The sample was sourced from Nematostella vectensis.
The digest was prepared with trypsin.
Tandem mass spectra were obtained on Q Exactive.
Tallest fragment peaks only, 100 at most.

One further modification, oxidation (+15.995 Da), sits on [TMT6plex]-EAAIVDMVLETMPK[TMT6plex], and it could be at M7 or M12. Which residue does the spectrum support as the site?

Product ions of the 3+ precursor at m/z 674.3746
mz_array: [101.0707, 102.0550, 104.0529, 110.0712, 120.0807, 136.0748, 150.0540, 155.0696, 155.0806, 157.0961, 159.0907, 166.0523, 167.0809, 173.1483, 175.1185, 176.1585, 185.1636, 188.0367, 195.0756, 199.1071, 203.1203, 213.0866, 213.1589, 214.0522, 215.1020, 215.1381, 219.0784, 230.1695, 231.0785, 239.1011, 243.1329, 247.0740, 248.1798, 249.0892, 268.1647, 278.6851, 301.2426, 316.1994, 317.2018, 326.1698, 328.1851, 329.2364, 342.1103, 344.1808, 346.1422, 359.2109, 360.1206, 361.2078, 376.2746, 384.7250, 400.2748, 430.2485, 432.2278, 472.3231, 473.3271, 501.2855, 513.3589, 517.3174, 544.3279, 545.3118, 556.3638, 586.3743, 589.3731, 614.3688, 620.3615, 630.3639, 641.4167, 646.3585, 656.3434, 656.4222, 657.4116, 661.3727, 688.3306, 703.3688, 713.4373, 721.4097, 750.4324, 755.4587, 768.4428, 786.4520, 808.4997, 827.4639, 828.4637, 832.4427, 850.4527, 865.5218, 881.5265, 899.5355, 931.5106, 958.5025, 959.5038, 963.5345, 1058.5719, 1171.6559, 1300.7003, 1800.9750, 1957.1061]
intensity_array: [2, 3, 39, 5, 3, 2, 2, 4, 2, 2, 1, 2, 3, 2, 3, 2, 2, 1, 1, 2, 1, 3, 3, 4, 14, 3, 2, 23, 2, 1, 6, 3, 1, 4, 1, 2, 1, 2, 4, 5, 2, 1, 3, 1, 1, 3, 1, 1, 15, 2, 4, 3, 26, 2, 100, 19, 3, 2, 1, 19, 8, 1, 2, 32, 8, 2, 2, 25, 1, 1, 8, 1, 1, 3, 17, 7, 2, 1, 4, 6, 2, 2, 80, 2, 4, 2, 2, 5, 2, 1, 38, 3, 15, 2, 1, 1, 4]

The residue carrying it is M12: [TMT6plex]-EAAIVDMVLETM[Oxidation]PK[TMT6plex]. The assignment to M12 agrees with y3+ at 620.3615, b7+ at 959.5038 and b8+ at 1058.5719, while the assignment to M7 does not.

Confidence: secure, 99%
Fragment assignments: [(376.2746, "y1+"), (473.3271, "y2+"), (620.3615, "y3+"), (721.4097, "y4+"), (361.2078, "y4++"), (850.4527, "y5+"), (963.5345, "y6+"), (359.2109, "b1+"), (430.2485, "b2+"), (501.2855, "b3+"), (614.3688, "b4+"), (713.4373, "b5+"), (828.4637, "b6+"), (959.5038, "b7+"), (1058.5719, "b8+"), (1171.6559, "b9+"), (1300.7003, "b10+"), (556.3638, "y3-CH4SO+"), (657.4116, "y4-CH4SO+"), (786.4520, "y5-CH4SO+"), (832.4427, "y5-H2O+"), (899.5355, "y6-CH4SO+"), (586.3743, "a4+"), (931.5106, "a7+"), (185.1636, "int IV-CO"), (213.1589, "int IV"), (215.1020, "int VD"), (215.1381, "int LE-CO"), (219.0784, "int DM-CO"), (231.0785, "int TM[Oxidation]-H2O"), (243.1329, "int LE"), (247.0740, "int DM"), (249.0892, "int TM[Oxidation]"), (326.1698, "int LET-H2O"), (328.1851, "int IVD"), (344.1808, "int LET"), (346.1422, "int VDM"), (102.0550, "Imm-E"), (104.0529, "Imm-M"), (230.1695, "intact tag")]